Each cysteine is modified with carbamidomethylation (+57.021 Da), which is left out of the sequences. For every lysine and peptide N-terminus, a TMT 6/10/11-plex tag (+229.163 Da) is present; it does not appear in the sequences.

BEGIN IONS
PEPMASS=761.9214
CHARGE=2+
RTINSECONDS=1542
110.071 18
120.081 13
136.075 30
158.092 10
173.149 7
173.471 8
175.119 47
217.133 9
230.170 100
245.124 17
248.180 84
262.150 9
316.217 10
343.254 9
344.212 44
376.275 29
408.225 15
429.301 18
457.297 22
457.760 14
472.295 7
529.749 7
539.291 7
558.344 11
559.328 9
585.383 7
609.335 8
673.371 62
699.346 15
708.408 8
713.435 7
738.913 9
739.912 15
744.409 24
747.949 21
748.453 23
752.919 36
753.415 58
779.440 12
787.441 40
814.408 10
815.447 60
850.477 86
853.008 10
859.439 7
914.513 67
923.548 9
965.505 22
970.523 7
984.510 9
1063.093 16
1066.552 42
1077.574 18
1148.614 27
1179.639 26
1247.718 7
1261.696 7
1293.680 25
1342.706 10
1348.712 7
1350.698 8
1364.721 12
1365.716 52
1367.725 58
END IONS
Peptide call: NLTDAAVYAISR
Match confidence: 99%
Mods: only the fixed ones | Molecular formula: C64[13C]4H112N17[15N]O21 | Monoisotopic mass: 1521.8354 Da | Protein: Uncharacterized protein (CTHT_0068880, G0SH65) | Species: Chaetomium thermophilum | Observed mass: 1521.828 Da
Fragment matches:
175.119,y_1
262.150,y_2
609.335,y_5
708.408,y_6
779.440,y_7
850.477,y_8
965.505,y_9
1066.552,y_10
1179.639,y_11
344.212,b_1
457.297,b_2
558.344,b_3
673.371,b_4
744.409,b_5
815.447,b_6
914.513,b_7
1077.574,b_8
1148.614,b_9
1261.696,b_10
158.092,y_1-NH3
245.124,y_2-NH3
316.217,a_1
429.301,a_2
752.919,parent-H2O++
753.415,parent-NH3++
136.075,immonium Y
230.170,cleaved tag

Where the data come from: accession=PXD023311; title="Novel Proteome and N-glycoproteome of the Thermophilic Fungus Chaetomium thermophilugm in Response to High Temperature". Biological source: Thermochaetoides thermophila. Recorded for this sample: strain: CGMCC 3.17990; material: mycelium; medium: CCM medium; time: 3 days growth; temperature: 30, 50 and 55 °C mixed in one TMT set; fraction: 15. enzyme=trypsin. Spectra from Q Exactive Plus, fragmentation method HCD.